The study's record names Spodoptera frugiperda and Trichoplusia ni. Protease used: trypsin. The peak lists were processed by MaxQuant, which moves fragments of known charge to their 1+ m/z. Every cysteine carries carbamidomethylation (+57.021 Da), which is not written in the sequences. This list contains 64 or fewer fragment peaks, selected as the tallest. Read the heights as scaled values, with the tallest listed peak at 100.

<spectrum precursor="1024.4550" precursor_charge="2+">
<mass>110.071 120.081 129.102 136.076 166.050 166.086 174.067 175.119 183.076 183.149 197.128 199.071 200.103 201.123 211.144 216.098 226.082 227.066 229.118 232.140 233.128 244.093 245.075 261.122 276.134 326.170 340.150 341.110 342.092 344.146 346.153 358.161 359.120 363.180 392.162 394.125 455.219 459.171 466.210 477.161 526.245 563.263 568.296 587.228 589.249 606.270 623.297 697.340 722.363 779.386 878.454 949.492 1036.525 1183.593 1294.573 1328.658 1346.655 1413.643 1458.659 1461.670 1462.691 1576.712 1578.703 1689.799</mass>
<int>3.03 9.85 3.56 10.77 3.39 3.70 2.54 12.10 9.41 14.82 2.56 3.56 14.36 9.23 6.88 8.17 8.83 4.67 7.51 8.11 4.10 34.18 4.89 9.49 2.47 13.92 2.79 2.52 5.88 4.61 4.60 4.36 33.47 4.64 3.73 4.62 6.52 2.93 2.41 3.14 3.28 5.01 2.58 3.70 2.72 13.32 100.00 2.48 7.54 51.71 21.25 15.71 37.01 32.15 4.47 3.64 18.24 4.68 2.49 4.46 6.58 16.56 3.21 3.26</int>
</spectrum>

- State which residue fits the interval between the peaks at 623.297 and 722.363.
  The separation is 99.066, consistent with valine (V) at residue mass 99.068.

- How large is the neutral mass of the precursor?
  2046.895 Da; that is (m/z − 1.00728) times 2.

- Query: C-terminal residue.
  R (arginine).

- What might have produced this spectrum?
  - NEDIDDYFSAVGVPYMGR	confident

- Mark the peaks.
  120.081	immonium F
136.076	immonium Y
175.119	y1
197.128	int(VP)
201.123	int(DI-CO)
216.098	a2
226.082	b2-H2O
227.066	b2-NH3
229.118	int(DI)
232.140	y2
233.128	int(PY-CO)
244.093	b2
245.075	int(ED)
261.122	int(PY)
340.150	int(EDI-H2O)
341.110	b3-H2O
342.092	b3-NH3
344.146	int(DID)
346.153	y3-NH3
358.161	int(EDI)
359.120	b3
363.180	y3
392.162	int(PYM)
394.125	int(DDY)
459.171	int(DIDD)
526.245	y4
587.228	b5
606.270	y5-NH3
623.297	y5
722.363	y6
779.386	y7
878.454	y8
949.492	y9
1036.525	y10
1183.593	y11
1346.655	y12
1461.670	y13
1576.712	y14
1689.799	y15

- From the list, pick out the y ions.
  y1, y2, y3, y4, y5, y6, y7, y8, y9, y10, y11, y12, y13, y14 and y15.

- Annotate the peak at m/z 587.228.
  m/z 587.228 is b5: the first 5 residues (NEDID), charge 1+.